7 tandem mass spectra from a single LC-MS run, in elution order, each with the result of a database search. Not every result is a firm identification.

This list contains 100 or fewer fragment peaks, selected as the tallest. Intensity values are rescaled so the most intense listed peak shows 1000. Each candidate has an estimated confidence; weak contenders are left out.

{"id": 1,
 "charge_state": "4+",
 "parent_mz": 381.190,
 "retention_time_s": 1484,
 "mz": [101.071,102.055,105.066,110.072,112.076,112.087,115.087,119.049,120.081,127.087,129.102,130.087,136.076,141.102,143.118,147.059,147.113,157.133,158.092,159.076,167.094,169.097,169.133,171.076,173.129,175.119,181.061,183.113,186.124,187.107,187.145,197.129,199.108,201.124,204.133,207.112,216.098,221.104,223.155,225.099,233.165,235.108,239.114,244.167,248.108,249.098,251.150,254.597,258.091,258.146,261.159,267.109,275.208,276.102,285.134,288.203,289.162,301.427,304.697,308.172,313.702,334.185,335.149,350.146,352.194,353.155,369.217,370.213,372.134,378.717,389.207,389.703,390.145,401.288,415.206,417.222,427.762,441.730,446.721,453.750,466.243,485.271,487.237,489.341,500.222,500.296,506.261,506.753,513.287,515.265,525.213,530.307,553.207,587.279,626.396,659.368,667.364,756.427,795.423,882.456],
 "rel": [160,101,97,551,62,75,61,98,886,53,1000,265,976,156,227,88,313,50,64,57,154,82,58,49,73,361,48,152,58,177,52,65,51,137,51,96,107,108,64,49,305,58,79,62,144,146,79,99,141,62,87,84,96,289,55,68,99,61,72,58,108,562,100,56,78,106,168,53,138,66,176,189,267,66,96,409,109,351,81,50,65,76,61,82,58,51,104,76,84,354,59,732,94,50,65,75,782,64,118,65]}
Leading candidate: (+43.01)-MTNYDVEHTIKK
Confidence: highly likely
Modifications: carbamylation on the N-terminus
Molecular formula: C65H104N18O22S
Share of listed intensity explained: 33%
Cleavages seen: 8 of 11
Species: Equus caballus
Peaks accounted for: 102.055 is imm E, 110.072 is imm H, 129.102 is y(1)-H2O, 130.087 is y(1)-NH3, 136.076 is imm Y, 147.059 is a(1), 147.113 is y(1), 248.108 is a(2), 258.091 is b(2)-H2O, 275.208 is y(2), 276.102 is b(2), 304.697 is y(5)-H2O++, 313.702 is y(5)++, 369.217 is y(6)-H2O++, 372.134 is b(3)-H2O, 390.145 is b(3), 427.762 is y(7)++, 485.271 is y(8)++, 489.341 is y(4), 525.213 is a(4), 553.207 is b(4), 626.396 is y(5)

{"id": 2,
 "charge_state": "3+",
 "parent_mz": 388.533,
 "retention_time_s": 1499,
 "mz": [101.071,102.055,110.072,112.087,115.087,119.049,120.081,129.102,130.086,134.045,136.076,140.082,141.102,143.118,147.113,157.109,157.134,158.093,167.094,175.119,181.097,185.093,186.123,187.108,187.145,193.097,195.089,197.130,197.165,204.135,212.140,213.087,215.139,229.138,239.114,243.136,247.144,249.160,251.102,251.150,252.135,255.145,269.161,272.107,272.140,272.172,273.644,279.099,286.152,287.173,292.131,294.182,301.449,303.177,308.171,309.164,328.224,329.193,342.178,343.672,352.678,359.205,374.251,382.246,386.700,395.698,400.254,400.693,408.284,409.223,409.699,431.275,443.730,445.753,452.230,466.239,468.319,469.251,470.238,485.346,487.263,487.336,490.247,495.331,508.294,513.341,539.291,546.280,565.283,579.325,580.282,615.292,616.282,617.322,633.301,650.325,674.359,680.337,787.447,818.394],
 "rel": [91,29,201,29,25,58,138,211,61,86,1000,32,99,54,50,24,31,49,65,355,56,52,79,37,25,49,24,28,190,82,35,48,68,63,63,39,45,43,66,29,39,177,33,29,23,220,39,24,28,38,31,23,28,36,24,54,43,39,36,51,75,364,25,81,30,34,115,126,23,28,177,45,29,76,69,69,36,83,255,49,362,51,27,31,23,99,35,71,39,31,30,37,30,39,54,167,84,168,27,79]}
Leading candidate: THGIHASNIVD
Confidence: more likely than not
Peaks accounted for: 110.072 is imm H, 134.045 is y(1), 239.114 is b(2), 273.644 is b(5)++, 309.164 is b(6)++, 343.672 is b(7)-H2O++, 352.678 is b(7)++, 400.693 is b(8)-H2O++, 409.223 is b(4), 409.699 is b(8)++, 466.239 is b(9)++, 546.280 is b(5), 617.322 is b(6), 818.394 is b(8)

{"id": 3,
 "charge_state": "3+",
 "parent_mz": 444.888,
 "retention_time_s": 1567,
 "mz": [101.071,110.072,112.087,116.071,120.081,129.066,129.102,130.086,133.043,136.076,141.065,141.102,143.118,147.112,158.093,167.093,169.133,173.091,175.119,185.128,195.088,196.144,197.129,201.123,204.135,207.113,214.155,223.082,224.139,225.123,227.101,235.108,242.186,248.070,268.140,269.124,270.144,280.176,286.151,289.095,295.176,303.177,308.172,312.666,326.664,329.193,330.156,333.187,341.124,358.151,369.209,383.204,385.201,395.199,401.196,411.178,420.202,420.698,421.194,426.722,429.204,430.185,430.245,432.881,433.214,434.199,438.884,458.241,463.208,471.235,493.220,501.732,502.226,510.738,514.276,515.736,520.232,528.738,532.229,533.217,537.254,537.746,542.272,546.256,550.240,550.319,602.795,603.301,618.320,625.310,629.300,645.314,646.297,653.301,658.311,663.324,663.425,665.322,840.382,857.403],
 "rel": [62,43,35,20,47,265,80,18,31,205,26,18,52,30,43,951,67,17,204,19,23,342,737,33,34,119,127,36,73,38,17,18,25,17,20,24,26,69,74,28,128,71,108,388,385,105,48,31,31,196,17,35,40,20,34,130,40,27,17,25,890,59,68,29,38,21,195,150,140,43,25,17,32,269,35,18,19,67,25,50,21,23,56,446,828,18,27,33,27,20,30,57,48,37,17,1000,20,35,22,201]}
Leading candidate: QIAYH(+57.02)LSC(+57.02)QR
Confidence: highly likely
Modifications: carbamidomethylation on H5 and carbamidomethylation on C8
Molecular formula: C56H89N19O17S
Share of listed intensity explained: 62%
Cleavages seen: 9 of 9
Peaks accounted for: 101.071 is a(1), 110.072 is imm H, 112.087 is imm R-NH3, 133.043 is imm C(cam), 136.076 is imm Y, 158.093 is y(1)-NH3, 175.119 is y(1), 185.128 is internal IA, 201.123 is internal LS, 207.113 is internal AY-CO, 214.155 is a(2), 224.139 is b(2)-H2O, 225.123 is b(2)-NH3, 235.108 is internal AY, 248.070 is internal SC(+57.02), 280.176 is internal H(+57.02)L-CO, 286.151 is y(2)-NH3, 289.095 is internal C(+57.02)Q, 295.176 is b(3)-H2O, 303.177 is y(2), 308.172 is internal H(+57.02)L, 326.664 is b(5)-H2O++, 330.156 is internal YH(+57.02)-CO, 358.151 is internal YH(+57.02), 383.204 is b(6)-H2O++, 420.202 is y(6)-H2O++, 426.722 is b(7)-H2O++, 429.204 is y(6)++, 438.884 is prec-H2O+++, 458.241 is b(4)-H2O, 463.208 is y(3), 471.235 is internal YH(+57.02)L, 501.732 is y(7)-H2O++, 502.226 is y(7)-NH3++, 510.738 is y(7)++, 532.229 is y(4)-H2O, 533.217 is y(4)-NH3, 537.254 is y(8)-H2O++, 537.746 is y(8)-NH3++, 542.272 is internal IAYH(+57.02), 546.256 is y(8)++, 550.240 is y(4), 602.795 is y(9)++, 603.301 is y(9)++ isotope, 645.314 is y(5)-H2O, 646.297 is y(5)-NH3, 653.301 is b(5)-NH3, 663.324 is y(5), 840.382 is y(6)-NH3, 857.403 is y(6)

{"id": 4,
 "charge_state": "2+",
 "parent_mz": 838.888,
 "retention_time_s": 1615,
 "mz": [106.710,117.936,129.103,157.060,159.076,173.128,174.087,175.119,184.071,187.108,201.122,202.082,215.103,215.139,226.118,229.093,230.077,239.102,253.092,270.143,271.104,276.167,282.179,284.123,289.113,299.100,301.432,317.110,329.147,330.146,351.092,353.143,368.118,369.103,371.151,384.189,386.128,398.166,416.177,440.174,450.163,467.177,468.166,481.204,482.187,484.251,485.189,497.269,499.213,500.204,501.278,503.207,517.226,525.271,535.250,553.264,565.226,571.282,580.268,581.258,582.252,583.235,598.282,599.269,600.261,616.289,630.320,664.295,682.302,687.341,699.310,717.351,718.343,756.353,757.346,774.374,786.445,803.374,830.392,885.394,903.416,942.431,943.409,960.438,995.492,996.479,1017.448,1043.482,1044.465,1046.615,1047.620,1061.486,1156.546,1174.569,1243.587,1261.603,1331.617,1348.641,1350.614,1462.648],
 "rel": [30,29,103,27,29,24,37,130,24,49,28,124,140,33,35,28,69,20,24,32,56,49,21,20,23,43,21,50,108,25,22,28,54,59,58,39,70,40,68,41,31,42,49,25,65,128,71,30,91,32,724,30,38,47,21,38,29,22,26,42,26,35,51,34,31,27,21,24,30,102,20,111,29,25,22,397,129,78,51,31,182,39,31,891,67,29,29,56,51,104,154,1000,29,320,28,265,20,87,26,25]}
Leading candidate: VDNSSLTGESE(+57.02)PQTR
Confidence: more likely than not
Peaks accounted for: 159.076 is internal TG, 173.128 is internal SL-CO, 174.087 is internal NS-CO, 175.119 is y(1), 184.071 is internal NS-H2O, 187.108 is a(2), 201.122 is internal SL, 202.082 is internal NS, 215.103 is b(2), 215.139 is internal LT, 226.118 is internal PQ, 230.077 is internal DN, 271.104 is internal NSS-H2O, 276.167 is y(2), 284.123 is internal E(+57.02)P, 289.113 is internal NSS, 299.100 is internal DNS-H2O, 317.110 is internal DNS, 329.147 is b(3), 398.166 is b(4)-H2O, 416.177 is b(4), 484.251 is y(4)-NH3, 499.213 is internal SE(+57.02)PQ, 501.278 is y(4), 503.207 is b(5), 598.282 is b(6)-H2O, 599.269 is b(6)-NH3, 616.289 is b(6), 687.341 is y(5), 717.351 is b(7), 756.353 is b(8)-H2O, 757.346 is b(8)-NH3, 774.374 is b(8), 885.394 is b(9)-H2O, 903.416 is b(9), 942.431 is y(8)-H2O, 943.409 is y(8)-NH3, 960.438 is y(8), 1043.482 is y(9)-H2O, 1044.465 is y(9)-NH3, 1061.486 is y(9), 1156.546 is y(10)-H2O, 1174.569 is y(10), 1243.587 is y(11)-H2O, 1261.603 is y(11), 1331.617 is y(12)-NH3, 1348.641 is y(12)

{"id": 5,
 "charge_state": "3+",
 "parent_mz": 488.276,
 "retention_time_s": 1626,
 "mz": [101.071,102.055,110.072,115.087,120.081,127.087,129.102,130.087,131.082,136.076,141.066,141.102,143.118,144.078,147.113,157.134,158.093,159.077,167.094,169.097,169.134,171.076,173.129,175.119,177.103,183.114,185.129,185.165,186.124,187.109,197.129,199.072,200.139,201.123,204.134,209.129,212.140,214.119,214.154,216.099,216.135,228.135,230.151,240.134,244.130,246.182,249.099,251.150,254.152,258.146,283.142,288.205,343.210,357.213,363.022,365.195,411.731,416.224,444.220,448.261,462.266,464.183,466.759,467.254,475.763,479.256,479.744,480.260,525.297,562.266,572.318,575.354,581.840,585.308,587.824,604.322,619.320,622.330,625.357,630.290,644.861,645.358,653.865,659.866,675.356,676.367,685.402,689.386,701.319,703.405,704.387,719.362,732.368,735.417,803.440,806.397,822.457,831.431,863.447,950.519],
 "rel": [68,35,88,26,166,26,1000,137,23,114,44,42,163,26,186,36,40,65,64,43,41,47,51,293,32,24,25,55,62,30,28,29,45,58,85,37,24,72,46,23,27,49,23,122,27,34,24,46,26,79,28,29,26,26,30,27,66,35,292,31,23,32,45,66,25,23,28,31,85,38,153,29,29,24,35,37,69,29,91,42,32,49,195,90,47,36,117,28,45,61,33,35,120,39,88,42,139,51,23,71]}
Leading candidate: (+57.02)-VGSLVQHLKPGDR
Confidence: highly likely
Modifications: carbamidomethylation on the N-terminus
Molecular formula: C63H107N21O19
Share of listed intensity explained: 53%
Cleavages seen: 10 of 12
Species: Equus caballus
Peaks accounted for: 101.071 is imm Q, 110.072 is imm H, 129.102 is a(1), 158.093 is y(1)-NH3, 173.129 is internal SL-CO, 175.119 is y(1), 183.114 is internal SL-H2O, 186.124 is a(2), 200.139 is internal VQ-CO, 201.123 is internal SL, 214.119 is b(2), 228.135 is internal VQ, 240.134 is internal GSL-H2O, 251.150 is internal HL, 258.146 is internal GSL, 283.142 is b(3)-H2O, 357.213 is internal GSLV, 365.195 is internal VQH, 411.731 is y(7)++, 444.220 is y(4), 466.759 is y(8)-H2O++, 467.254 is y(8)-NH3++, 475.763 is y(8)++, 525.297 is y(9)++, 572.318 is y(5), 581.840 is y(10)++, 625.357 is y(11)++, 644.861 is b(12)++, 645.358 is y(12)-NH3++, 653.865 is y(12)++, 685.402 is y(6), 822.457 is y(7), 950.519 is y(8)

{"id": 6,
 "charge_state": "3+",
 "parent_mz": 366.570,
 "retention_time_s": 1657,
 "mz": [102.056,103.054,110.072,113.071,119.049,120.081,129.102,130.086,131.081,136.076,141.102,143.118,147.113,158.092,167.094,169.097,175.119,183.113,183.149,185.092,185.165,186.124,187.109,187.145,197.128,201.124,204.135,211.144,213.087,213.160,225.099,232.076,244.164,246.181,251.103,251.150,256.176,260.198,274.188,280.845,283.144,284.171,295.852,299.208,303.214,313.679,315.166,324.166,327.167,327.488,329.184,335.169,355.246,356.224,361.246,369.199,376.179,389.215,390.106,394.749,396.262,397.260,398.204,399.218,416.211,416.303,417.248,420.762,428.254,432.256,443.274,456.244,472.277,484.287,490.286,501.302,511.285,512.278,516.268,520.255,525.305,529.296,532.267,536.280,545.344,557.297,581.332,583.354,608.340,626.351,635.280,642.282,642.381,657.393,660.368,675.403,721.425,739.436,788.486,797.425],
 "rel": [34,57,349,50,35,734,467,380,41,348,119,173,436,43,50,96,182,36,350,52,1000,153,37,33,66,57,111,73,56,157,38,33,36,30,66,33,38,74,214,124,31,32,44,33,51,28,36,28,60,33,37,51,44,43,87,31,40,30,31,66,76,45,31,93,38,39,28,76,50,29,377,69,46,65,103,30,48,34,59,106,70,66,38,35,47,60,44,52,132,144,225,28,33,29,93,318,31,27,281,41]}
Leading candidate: LVPLK(+57.02)ETIK
Confidence: more likely than not
Peaks accounted for: 102.056 is imm E, 129.102 is y(1)-H2O, 130.086 is y(1)-NH3, 147.113 is y(1), 185.165 is a(2), 213.160 is b(2), 260.198 is y(2), 295.852 is y(7)+++, 361.246 is y(3), 394.749 is y(6)++, 396.262 is internal PLK(+57.02), 428.254 is internal LK(+57.02)E, 443.274 is y(7)++, 472.277 is y(4)-H2O, 490.286 is y(4), 525.305 is internal PLK(+57.02)E, 529.296 is internal LK(+57.02)ET, 626.351 is internal PLK(+57.02)ET, 657.393 is y(5)-H2O, 675.403 is y(5), 739.436 is internal PLK(+57.02)ETI, 788.486 is y(6)

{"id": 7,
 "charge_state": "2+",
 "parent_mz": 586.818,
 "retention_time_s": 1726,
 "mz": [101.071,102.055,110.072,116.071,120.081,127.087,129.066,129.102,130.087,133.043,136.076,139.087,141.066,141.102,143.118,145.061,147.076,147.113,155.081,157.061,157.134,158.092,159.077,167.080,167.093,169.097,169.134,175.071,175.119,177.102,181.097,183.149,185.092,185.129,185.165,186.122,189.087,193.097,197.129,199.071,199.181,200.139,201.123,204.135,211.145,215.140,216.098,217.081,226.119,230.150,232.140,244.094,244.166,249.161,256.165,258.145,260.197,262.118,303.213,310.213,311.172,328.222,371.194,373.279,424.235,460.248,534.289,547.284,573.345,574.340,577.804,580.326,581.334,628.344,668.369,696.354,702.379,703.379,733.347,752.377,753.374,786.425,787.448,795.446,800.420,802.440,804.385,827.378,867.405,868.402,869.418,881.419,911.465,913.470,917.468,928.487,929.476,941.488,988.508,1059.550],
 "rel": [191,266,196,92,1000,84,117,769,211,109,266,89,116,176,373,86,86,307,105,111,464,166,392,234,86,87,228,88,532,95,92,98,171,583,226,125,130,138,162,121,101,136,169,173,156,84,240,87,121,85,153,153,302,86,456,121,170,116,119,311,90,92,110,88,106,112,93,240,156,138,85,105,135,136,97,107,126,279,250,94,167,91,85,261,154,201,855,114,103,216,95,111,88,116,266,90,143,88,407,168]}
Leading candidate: LAAIAE(+57.02)SGVER
Confidence: more likely than not
Peaks accounted for: 102.055 is imm E, 157.134 is a(2), 158.092 is y(1)-NH3, 175.119 is y(1), 185.129 is b(2), 256.165 is b(3), 371.194 is internal IAE(+57.02), 460.248 is y(4), 547.284 is y(5), 733.347 is y(6), 804.385 is y(7), 917.468 is y(8), 988.508 is y(9), 1059.550 is y(10)

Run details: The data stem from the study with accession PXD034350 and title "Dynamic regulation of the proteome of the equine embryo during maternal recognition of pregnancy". The analysed material came from Equus caballus. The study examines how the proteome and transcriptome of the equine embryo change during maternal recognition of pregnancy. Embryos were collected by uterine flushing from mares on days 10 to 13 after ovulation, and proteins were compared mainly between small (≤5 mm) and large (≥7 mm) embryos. Conditions of this sample: material: embryo (conceptus). Protease used: trypsin. Measured on Q Exactive HF (HCD).